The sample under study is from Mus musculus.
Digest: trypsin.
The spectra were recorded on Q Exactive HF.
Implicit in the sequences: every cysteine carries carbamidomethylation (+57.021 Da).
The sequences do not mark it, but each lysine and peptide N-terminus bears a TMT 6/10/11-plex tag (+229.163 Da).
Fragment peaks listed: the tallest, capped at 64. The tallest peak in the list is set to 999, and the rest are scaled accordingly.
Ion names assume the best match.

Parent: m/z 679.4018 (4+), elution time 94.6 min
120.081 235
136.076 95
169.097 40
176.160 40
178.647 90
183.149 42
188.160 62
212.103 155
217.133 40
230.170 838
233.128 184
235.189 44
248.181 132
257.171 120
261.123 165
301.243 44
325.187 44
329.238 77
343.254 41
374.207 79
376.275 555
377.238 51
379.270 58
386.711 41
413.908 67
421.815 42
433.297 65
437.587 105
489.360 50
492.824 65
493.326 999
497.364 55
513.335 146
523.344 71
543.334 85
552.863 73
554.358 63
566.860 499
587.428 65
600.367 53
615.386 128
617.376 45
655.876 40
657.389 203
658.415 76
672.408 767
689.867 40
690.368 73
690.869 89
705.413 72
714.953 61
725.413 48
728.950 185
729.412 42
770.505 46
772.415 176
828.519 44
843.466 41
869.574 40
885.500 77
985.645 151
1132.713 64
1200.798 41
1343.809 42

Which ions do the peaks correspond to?
120.081 -> F immonium, 136.076 -> Y immonium, 212.103 -> internal PN, 230.170 -> cleaved tag, 233.128 -> internal PY-CO, 257.171 -> y2++, 261.123 -> internal PY, 325.187 -> internal PNL, 374.207 -> internal LPY, 376.275 -> y1+, 379.270 -> b3++, 386.711 -> y5++, 493.326 -> b5++, 513.335 -> y2+, 566.860 -> b6++, 587.428 -> b1+, 600.367 -> y3+, 615.386 -> b7++, 657.389 -> y4+, 672.408 -> b8++, 728.950 -> b9++, 772.415 -> y5+, 885.500 -> y6+, 985.645 -> b5+, 1132.713 -> b6+, 1343.809 -> b8+

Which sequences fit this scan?
KLGLDFPNLPYLIDGSHK - 0.99